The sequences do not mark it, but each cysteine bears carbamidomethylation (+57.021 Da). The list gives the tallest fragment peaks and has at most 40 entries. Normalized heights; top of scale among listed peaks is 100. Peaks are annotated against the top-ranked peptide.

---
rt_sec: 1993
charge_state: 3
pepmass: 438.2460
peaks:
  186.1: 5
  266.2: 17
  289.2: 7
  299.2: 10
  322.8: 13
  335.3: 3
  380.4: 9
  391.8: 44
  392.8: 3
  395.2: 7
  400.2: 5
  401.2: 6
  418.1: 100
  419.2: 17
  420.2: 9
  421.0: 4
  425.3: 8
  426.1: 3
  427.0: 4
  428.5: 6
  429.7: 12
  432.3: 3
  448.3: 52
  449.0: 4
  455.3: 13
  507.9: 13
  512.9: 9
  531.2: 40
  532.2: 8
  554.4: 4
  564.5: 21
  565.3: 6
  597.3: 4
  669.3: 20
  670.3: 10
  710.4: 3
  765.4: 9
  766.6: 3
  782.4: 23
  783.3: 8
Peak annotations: 289.2: y_2 +NR; 418.1: y_3 +E; 531.2: y_4 +I; 266.2: y_4^2+; 322.8: y_5^2+ +L; 380.4: y_6^2+ +D; 429.7: y_7^2+ +V; 507.9: y_9^2+ +GV; 564.5: y_10^2+ +I; 186.1: b_2 +NA; 299.2: b_3 +I; 455.3: b_5 +GV; 554.4: b_6 +V; 669.3: b_7 +D; 335.3: b_7^2+; 782.4: b_8 +L; 391.8: b_8^2+; 448.3: b_9^2+ +I; 512.9: b_10^2+ +E; 400.2: y_3-18; 401.2: y_3-17; 765.4: b_8-17; 432.3: parent-18^3+; 419.2: y_3 M+1; 532.2: y_4 M+1; 670.3: b_7 M+1; 766.6: b_8-17 M+1; 783.3: b_8 M+1
Likeliest peptide: NAIGVVDLIENR, probability 99%
Modifications: none
Chemical formula: C56H97N17O19
Calculated monoisotopic mass: 1311.7147 Da
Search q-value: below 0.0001
Protein's organism: Eubacterium limosum
Residues the ladder does not order: N1-A2, G4-V5, N11-R12

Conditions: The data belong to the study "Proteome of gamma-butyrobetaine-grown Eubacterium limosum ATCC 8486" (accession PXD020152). The sample is from Eubacterium limosum. Recorded for this sample: strain: ATCC 8486; genome: CP019962.1; material: cells; treatment: gamma-butyrobetaine as growth substrate; dose: 50 mM; medium: defined anaerobic low salt medium. The proteins were cleaved with trypsin. Measured on Orbitrap Fusion. Low-resolution MS/MS; allow 0.5 m/z on fragment masses.